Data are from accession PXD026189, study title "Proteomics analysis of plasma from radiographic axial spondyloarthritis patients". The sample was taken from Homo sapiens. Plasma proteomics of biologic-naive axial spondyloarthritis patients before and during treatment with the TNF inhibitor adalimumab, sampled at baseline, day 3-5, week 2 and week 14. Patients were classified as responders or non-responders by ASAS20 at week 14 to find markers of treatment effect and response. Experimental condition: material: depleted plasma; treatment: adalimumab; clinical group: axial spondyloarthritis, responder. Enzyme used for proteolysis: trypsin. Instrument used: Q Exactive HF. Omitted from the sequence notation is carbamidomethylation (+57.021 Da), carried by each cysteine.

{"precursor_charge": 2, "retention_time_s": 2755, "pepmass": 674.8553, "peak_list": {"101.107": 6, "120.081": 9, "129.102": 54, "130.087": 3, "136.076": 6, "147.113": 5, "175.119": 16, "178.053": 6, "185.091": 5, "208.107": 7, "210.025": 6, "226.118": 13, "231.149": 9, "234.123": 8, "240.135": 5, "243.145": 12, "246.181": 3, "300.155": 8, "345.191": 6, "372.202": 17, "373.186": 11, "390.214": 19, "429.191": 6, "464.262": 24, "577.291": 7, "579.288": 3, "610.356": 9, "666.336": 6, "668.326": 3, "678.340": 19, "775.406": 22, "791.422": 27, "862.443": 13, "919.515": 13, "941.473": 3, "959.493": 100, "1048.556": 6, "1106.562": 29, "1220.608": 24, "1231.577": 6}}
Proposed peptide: KNFPSPVDAAFR (confidence 99%)
Modified residues: none; Elemental formula: C62H93N17O17; Protein: Hemopexin (HPX, P02790); Measured neutral mass: 1347.696 Da; Termini: one end was not made by the enzyme; Stretches of unproven order: P6-V7, A9-F11
Peak identities:
175.119	y1
464.262	y4
579.288	y5
775.406	y7
862.443	y8
959.493	y9
1106.562	y10
1220.608	y11
243.145	b2
390.214	b3
226.118	b2-NH3
372.202	b3-H2O
373.186	b3-NH3
101.107	a1
666.336	prec-NH3^2
185.091	internal-PS
120.081	immonium F